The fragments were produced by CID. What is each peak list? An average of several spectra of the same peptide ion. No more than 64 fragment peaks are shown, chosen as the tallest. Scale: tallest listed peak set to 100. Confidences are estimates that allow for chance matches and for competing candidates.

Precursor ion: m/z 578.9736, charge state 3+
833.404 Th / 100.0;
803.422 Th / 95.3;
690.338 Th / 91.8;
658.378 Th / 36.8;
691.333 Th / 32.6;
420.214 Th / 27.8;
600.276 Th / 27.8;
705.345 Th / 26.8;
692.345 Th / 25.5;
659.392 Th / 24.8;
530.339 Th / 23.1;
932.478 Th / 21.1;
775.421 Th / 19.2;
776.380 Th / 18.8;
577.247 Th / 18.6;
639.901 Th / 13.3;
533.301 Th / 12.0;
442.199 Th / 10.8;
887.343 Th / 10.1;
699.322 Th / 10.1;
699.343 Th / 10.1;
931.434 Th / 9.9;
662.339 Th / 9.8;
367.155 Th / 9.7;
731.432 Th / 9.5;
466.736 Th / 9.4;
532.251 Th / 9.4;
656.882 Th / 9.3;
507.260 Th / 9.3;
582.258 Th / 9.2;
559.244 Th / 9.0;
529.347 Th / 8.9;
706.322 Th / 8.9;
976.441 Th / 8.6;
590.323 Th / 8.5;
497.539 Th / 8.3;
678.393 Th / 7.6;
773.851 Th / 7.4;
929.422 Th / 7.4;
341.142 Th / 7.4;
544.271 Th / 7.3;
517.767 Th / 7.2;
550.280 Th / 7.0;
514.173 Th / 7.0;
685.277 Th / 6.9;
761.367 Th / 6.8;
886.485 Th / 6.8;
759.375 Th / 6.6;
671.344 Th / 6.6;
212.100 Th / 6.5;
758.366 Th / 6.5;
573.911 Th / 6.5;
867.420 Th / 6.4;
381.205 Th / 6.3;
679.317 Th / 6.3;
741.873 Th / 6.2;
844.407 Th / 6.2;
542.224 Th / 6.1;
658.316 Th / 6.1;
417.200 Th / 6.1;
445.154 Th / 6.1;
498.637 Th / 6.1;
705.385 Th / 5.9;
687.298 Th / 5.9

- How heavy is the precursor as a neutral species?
  That works out to 1733.899 Da: (m/z − 1.00728) × 3.

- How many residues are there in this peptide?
  A total of 16 residues.

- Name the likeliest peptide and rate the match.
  {"KFEGDLLVGADGIWSK": "almost certain, 99%"}

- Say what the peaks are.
  420.214 y3, 533.301 y4, 590.323 y5, 705.345 y6, 776.380 y7, 833.404 y8, 417.200 y8^2, 932.478 y9, 466.736 y9^2, 577.247 b5, 690.338 b6, 803.422 b7, 758.366 y7-H2O, 759.375 y7-NH3, 559.244 b5-H2O, 507.260 b10-NH3^2, 662.339 a6, 775.421 a7, 691.333 b6 M+1, 692.345 b6 M+2

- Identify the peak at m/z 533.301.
  m/z 533.301 is assigned as y4, that is, the last 4 residues (IWSK), charge 1+.